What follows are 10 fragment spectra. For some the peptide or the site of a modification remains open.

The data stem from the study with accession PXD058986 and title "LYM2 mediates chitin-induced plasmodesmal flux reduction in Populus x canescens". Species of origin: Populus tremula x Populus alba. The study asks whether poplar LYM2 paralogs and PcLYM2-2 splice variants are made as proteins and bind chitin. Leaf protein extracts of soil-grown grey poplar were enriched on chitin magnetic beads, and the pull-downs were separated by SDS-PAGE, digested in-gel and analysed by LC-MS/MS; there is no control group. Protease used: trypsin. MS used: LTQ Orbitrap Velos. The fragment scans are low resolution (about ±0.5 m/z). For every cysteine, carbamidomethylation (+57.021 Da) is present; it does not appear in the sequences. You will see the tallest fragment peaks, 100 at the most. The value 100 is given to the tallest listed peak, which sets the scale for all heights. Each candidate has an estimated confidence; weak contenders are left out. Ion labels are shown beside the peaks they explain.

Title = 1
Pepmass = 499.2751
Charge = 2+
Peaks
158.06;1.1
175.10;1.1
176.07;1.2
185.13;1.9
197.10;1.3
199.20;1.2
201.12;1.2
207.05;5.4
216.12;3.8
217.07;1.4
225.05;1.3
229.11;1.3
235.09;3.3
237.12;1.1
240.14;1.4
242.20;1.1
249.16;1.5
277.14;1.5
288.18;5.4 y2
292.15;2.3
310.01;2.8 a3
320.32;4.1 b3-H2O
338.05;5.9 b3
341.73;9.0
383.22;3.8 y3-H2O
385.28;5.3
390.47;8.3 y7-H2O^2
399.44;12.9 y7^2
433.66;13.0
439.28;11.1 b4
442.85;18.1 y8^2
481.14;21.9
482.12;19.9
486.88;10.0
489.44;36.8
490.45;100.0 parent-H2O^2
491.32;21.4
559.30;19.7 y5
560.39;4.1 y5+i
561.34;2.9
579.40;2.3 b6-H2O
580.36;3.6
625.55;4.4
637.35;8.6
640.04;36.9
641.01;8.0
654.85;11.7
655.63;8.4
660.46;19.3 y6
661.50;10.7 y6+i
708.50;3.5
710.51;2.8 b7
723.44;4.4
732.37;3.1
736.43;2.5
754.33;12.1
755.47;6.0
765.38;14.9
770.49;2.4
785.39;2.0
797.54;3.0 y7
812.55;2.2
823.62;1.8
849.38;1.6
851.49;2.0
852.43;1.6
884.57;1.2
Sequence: (+42.01)-ASHTSALLR (90%)
Chemical formula: C42H72N14O14
Theoretical neutral mass: 996.5352 Da
Cleavages seen: 5 of 8

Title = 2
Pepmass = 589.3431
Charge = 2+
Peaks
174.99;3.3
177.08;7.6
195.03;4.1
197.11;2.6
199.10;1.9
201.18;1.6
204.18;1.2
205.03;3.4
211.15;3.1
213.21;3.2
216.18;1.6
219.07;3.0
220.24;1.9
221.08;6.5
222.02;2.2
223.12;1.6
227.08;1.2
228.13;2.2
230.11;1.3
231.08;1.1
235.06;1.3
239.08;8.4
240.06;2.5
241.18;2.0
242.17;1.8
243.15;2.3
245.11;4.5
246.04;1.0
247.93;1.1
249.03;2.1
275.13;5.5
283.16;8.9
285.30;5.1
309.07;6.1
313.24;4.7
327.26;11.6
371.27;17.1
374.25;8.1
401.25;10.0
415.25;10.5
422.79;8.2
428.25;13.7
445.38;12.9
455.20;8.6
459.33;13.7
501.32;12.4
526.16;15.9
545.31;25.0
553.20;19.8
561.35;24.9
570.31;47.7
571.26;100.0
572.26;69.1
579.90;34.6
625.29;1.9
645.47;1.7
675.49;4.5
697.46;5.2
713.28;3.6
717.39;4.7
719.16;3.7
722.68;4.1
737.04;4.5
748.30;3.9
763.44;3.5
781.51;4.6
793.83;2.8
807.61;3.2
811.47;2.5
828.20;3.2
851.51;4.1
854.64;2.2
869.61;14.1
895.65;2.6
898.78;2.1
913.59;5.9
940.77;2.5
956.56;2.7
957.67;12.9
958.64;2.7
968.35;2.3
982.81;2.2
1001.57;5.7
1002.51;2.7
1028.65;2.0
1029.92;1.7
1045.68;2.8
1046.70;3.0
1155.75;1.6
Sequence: none found

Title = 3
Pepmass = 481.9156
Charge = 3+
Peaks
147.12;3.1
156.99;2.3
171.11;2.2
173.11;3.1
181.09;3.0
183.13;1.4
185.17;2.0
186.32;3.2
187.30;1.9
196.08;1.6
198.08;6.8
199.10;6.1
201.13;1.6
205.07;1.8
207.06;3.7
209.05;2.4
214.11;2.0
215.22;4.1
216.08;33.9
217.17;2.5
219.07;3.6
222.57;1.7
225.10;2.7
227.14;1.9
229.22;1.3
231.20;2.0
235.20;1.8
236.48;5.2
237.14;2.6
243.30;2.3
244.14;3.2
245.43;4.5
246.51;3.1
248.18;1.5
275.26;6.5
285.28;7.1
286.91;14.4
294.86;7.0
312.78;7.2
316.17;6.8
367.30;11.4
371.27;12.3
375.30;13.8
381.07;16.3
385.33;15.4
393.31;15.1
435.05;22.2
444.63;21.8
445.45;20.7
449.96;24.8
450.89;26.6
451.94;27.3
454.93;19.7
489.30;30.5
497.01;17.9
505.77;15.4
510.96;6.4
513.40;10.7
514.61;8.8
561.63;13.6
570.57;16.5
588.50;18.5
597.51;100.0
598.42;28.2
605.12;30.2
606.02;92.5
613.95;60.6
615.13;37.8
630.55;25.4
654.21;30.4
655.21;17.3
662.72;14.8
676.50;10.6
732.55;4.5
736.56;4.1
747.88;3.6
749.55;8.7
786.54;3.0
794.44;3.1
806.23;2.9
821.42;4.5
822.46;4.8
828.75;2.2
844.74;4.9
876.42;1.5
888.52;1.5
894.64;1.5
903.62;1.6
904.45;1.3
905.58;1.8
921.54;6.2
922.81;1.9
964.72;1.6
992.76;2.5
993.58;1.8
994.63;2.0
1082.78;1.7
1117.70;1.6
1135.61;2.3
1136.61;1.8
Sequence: unidentified

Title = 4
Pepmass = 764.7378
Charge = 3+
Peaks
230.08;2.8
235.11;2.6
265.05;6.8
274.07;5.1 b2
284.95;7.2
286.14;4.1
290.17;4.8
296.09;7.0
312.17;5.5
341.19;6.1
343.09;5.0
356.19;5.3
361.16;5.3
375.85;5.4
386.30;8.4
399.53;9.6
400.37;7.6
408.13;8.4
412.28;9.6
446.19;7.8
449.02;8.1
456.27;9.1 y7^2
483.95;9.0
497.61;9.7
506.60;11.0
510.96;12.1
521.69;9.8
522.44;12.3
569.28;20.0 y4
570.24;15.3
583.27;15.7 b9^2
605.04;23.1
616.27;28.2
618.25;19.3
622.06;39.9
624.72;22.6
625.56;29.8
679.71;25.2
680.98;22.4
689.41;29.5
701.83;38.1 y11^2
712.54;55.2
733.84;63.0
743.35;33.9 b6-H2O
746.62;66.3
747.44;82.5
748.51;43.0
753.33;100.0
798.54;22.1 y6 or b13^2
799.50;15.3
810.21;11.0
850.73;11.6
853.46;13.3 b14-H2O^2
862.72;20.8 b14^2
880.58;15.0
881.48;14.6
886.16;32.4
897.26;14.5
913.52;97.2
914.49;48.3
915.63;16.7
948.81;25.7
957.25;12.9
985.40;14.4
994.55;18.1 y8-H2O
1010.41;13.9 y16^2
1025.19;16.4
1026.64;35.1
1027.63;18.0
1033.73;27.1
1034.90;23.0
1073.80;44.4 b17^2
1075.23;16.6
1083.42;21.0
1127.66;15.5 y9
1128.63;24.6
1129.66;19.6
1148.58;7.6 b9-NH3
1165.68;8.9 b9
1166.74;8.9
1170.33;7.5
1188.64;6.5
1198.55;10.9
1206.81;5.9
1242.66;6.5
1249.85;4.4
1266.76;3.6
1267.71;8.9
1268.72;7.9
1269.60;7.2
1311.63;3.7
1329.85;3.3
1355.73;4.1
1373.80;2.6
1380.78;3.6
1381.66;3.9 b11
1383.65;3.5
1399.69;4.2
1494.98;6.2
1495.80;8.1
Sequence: CLALFREFQDTITKVHWK (55%)

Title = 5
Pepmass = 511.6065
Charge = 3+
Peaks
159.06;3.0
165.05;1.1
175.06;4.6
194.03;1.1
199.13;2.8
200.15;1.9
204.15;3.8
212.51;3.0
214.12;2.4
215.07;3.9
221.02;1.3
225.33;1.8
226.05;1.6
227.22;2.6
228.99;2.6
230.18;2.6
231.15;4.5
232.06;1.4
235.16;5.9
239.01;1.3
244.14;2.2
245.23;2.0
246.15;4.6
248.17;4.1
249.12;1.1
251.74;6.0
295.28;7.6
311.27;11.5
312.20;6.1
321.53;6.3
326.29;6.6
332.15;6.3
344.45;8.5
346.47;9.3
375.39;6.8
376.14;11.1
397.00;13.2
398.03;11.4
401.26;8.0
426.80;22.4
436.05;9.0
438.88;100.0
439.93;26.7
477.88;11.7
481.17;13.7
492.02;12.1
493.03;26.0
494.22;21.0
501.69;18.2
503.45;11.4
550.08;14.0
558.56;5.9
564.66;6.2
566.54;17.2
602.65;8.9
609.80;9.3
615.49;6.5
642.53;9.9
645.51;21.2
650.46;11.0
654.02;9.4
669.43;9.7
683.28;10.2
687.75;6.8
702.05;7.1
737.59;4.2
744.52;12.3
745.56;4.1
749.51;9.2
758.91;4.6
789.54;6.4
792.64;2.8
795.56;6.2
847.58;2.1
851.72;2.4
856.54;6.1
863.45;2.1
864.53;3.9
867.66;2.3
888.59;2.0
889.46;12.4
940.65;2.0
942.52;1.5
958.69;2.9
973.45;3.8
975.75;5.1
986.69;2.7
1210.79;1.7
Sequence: none found

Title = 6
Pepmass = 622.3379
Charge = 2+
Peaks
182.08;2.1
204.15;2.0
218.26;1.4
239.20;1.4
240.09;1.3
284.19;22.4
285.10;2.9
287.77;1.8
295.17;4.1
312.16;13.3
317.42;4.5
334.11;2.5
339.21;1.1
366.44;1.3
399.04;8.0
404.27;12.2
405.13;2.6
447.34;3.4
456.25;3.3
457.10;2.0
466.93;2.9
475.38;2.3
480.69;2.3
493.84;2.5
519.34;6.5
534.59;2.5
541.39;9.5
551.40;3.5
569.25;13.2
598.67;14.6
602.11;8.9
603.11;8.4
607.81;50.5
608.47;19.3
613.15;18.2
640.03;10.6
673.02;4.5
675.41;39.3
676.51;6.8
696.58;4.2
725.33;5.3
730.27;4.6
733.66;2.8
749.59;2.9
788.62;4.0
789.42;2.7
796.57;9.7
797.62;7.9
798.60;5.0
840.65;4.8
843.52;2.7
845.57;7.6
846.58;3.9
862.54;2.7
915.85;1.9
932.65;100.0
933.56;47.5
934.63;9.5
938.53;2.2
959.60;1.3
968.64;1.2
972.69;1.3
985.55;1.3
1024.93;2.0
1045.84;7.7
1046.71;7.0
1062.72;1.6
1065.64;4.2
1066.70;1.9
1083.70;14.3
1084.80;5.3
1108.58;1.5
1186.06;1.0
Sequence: unknown

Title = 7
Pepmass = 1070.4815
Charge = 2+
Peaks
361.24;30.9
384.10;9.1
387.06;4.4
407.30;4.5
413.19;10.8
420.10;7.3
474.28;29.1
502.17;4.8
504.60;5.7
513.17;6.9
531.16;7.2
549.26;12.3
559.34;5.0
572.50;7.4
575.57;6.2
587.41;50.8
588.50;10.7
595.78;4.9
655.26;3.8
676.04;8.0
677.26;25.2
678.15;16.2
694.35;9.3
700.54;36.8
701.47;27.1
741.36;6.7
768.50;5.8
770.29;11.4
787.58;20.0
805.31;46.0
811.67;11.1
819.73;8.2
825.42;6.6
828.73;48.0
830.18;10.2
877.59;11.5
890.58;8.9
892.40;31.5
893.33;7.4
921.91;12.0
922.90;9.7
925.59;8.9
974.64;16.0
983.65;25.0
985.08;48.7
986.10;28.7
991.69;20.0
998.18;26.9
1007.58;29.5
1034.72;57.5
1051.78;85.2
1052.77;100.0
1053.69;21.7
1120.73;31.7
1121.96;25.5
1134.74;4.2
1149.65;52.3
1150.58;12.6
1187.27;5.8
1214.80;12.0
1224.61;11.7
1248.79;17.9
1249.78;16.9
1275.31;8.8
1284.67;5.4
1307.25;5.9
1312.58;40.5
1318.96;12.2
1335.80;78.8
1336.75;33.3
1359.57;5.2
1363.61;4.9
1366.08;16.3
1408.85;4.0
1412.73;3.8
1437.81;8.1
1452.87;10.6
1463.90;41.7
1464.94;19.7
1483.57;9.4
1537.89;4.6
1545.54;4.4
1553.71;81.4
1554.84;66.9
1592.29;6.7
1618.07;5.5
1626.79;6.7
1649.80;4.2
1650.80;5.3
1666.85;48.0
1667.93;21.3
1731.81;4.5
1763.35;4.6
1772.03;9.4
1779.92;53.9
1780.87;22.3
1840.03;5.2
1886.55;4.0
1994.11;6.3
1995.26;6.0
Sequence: unassigned

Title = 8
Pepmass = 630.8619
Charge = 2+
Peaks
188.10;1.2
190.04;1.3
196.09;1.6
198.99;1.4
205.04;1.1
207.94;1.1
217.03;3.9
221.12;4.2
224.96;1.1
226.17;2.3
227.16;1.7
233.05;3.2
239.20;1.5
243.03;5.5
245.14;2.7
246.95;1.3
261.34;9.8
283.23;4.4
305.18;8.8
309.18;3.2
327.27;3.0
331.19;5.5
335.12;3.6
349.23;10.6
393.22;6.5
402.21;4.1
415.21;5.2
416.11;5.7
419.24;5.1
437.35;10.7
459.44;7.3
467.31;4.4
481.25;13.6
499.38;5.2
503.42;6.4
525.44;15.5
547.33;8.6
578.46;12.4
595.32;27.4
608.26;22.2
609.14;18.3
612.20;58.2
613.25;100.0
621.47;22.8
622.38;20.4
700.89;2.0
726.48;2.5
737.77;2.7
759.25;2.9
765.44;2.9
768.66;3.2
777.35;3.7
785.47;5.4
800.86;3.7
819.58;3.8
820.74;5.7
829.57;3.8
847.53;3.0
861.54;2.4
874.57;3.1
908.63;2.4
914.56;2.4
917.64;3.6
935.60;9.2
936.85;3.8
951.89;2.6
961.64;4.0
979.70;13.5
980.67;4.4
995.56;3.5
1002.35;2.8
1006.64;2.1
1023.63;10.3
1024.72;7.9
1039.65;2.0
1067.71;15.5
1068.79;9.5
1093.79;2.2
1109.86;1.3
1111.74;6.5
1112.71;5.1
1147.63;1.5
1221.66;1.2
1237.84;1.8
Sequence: no peptide assigned

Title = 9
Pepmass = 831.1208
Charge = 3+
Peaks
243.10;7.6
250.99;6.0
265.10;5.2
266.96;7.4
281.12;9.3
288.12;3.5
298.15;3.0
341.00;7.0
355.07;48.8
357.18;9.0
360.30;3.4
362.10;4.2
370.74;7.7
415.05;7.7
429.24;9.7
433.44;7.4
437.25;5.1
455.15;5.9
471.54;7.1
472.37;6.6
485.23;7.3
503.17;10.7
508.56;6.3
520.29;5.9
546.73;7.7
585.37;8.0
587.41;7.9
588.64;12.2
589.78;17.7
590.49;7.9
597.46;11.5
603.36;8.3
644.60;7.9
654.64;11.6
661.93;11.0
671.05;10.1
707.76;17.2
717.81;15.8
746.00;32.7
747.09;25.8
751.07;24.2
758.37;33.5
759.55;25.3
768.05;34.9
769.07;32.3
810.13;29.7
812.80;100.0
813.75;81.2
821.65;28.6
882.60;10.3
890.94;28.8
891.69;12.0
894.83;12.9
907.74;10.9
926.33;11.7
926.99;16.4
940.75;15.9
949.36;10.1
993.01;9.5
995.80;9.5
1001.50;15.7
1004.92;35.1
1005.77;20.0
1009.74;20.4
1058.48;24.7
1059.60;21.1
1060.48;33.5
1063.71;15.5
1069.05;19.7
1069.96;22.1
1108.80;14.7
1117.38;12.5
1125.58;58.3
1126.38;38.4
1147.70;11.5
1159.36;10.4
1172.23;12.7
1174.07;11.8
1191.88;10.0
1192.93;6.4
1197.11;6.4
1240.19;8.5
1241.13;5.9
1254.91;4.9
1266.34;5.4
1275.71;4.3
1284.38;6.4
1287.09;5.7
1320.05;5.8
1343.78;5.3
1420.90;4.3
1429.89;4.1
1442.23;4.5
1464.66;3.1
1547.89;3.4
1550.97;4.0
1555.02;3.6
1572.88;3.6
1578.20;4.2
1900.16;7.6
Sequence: unassigned

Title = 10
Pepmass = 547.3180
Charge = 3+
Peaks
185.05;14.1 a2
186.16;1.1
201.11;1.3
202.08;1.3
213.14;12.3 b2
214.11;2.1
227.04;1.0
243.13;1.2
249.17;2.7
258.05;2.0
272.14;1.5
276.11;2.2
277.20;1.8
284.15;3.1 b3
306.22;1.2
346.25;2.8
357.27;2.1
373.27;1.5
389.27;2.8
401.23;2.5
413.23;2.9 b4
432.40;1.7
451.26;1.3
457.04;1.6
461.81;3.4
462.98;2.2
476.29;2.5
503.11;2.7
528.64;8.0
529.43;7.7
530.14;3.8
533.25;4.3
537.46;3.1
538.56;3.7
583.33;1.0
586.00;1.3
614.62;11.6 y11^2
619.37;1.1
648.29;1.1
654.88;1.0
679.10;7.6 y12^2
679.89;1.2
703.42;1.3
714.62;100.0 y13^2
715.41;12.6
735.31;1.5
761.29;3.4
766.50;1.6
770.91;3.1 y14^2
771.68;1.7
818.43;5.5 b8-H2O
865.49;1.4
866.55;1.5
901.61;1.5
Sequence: VIAEGLRPEQTIVSK (95%)
Chemical formula: C72H126N20O23
Theoretical neutral mass: 1638.9305 Da
Cleavages seen: 4 of 14